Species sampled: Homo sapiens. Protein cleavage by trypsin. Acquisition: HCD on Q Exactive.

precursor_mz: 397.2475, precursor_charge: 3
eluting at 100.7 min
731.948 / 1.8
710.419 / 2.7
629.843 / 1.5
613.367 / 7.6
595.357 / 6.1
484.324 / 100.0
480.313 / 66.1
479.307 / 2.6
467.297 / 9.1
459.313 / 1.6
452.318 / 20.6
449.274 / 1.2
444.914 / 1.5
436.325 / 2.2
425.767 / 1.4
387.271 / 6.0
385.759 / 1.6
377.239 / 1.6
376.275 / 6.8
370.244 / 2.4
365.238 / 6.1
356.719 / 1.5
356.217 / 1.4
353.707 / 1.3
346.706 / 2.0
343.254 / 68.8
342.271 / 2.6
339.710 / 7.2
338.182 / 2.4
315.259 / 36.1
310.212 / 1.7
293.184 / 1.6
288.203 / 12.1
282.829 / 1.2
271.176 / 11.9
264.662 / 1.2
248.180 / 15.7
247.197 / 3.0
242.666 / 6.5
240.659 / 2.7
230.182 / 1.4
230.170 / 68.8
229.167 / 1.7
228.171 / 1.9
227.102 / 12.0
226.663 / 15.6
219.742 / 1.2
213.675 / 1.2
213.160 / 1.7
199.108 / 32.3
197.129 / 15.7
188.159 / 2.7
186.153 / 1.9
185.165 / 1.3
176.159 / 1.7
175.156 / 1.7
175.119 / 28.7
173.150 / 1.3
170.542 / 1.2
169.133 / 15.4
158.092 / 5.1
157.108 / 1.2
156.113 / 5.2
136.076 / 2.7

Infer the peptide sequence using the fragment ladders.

Given a precursor m/z of 397.2475 and a charge of 3+, the neutral mass equals 1188.721 Da.

Starting from water plus a proton (19.018), the y series reads from the C-terminus:
y1 175.119: +156.101 = R
y2 288.203: +113.084 = L/I
y3 387.271: +99.068 = V
y4 484.324: +97.053 = P
y5 613.367: +129.043 = E
y6 710.419: +97.052 = P
The whole peptide (MH+) lies 479.31 above the last y ion, matching a gap, perhaps H + L/I, after taking off the terminal +229.16

The b series is read from the N-terminus and starts from a proton (1.007):
b1 343.254: +342.247 = L/I with the terminal +229.16
b2 480.313: +137.059 = H

Peptide matched to the spectrum: [TMT6plex]-IHPEPVIR, computed mass 1188.718 Da. Telling L from I takes more than these masses.

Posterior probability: 0.99
What each peak is: 175.119: y(1) | 288.203: y(2) | 387.271: y(3) | 484.324: y(4) | 242.666: y(4) 2+ | 613.367: y(5) | 710.419: y(6) | 343.254: b(1) | 480.313: b(2) | 240.659: b(2) 2+ | 353.707: b(4) 2+ | 157.108: y(1)-H2O | 158.092: y(1)-NH3 | 271.176: y(2)-NH3 | 370.244: y(3)-NH3 | 467.297: y(4)-NH3 | 595.357: y(5)-H2O | 346.706: y(6)-H2O 2+ | 315.259: a(1) | 452.318: a(2) | 169.133: PV-CO internal | 185.165: VI-CO internal | 197.129: PV internal | 199.108: PE-CO internal | 213.160: VI internal | 227.102: PE internal | 310.212: PVI internal | 230.170: intact tag